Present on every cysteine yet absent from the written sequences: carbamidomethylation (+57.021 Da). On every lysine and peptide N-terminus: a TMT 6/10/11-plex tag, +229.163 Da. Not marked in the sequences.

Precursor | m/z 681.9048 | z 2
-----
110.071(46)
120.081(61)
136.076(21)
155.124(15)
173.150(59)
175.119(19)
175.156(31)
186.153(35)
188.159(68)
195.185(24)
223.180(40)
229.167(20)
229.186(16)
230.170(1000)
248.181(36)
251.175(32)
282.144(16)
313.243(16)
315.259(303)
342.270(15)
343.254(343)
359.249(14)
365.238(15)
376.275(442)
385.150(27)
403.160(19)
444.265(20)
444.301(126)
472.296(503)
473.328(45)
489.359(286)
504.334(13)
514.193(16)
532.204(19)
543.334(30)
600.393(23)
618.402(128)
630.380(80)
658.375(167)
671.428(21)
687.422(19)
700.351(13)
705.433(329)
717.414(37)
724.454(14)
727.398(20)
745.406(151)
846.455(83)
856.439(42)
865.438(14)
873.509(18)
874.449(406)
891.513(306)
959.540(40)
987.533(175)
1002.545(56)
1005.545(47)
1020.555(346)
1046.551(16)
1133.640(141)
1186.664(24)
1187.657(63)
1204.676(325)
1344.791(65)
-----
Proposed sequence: IEWSEIK
ID confidence: 99%
PTMs: only the fixed ones | Molecular formula: C58[13C]8H105N11[15N]2O17 | Calculated monoisotopic mass: 1361.7960 Da | Precursor error: -0.7 ppm | Bonds covered: 6 of 6 | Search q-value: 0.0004 | Protein match: Ribonuclease J 2 (rnj2, Q99UJ7) | Species: Staphylococcus aureus | Observed mass: 1361.795 Da
Fragment ions:
-----
110.071(46) "?"
120.081(61) "?"
136.076(21) "?"
155.124(15) "?"
173.150(59) "?"
175.119(19) "?"
175.156(31) "?"
186.153(35) "?"
188.159(68) "?"
195.185(24) "?"
223.180(40) "?"
229.167(20) "?"
229.186(16) "?"
230.170(1000) "tag ion"
248.181(36) "?"
251.175(32) "?"
282.144(16) "?"
313.243(16) "?"
315.259(303) "a1"
342.270(15) "?"
343.254(343) "b1"
359.249(14) "y1-NH3"
365.238(15) "?"
376.275(442) "y1"
385.150(27) "int EWS-H2O"
403.160(19) "int EWS"
444.265(20) "?"
444.301(126) "a2"
472.296(503) "b2"
473.328(45) "?"
489.359(286) "y2"
504.334(13) "?"
514.193(16) "?"
532.204(19) "int EWSE"
543.334(30) "?"
600.393(23) "y3-H2O"
618.402(128) "y3"
630.380(80) "a3"
658.375(167) "b3"
671.428(21) "?"
687.422(19) "y4-H2O"
700.351(13) "?"
705.433(329) "y4"
717.414(37) "a4"
724.454(14) "?"
727.398(20) "b4-H2O"
745.406(151) "b4"
846.455(83) "a5"
856.439(42) "b5-H2O"
865.438(14) "?"
873.509(18) "y5-H2O"
874.449(406) "b5"
891.513(306) "y5"
959.540(40) "a6"
987.533(175) "b6"
1002.545(56) "y6-H2O"
1005.545(47) "?"
1020.555(346) "y6"
1046.551(16) "?"
1133.640(141) "?"
1186.664(24) "?"
1187.657(63) "?"
1204.676(325) "?"
1344.791(65) "?"
-----

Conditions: The sample is from Staphylococcus aureus. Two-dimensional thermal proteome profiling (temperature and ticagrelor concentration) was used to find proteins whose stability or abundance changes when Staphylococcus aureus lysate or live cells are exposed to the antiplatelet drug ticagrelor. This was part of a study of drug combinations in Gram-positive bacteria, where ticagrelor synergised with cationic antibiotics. Sample conditions: tmt mix: ticagrelor doses and temperatures (2D thermal proteome profiling). Protease for the digest: trypsin. MS instrument: Q Exactive.